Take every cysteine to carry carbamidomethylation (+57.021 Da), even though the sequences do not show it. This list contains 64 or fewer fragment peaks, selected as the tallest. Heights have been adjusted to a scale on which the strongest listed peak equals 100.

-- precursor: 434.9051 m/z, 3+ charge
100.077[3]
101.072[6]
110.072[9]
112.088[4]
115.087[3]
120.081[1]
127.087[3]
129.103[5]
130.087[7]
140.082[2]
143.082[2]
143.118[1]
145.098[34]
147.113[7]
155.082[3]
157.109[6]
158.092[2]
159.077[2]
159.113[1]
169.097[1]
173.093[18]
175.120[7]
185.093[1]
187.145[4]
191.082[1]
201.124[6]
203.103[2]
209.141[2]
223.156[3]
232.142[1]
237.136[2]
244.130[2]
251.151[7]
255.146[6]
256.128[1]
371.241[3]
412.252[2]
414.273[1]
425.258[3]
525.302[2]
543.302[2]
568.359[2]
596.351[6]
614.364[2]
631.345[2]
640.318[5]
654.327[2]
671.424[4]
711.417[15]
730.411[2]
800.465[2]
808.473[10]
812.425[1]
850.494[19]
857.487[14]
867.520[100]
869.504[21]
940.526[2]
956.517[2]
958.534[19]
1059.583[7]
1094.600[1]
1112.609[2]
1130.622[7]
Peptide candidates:
#1 TAATTGETRPAVK - 0.99
PTMs: none | Chemical formula: C54H95N17O20 | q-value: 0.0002 | Organism: Streptomyces rimosus
Ions assigned:
* 112.088 = imm R-NH3
* 129.103 = y1-H2O
* 130.087 = y1-NH3
* 145.098 = a2
* 147.113 = y1
* 155.082 = b2-H2O
* 159.113 = y3 2+
* 173.093 = b2
* 244.130 = b3
* 414.273 = y4
* 671.424 = y6
* 800.465 = y7
* 857.487 = y8
* 940.526 = y9-H2O
* 958.534 = y9
* 1059.583 = y10
* 1112.609 = y11-H2O
* 1130.622 = y11

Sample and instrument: Source organism: Streptomyces rimosus subsp. rimosus. Experimental condition: material: cells. Proteins were subjected to digestion with trypsin. Spectrometer: Q Exactive HF. Fragment peaks have been charge-reduced to 1+ wherever their charge could be determined.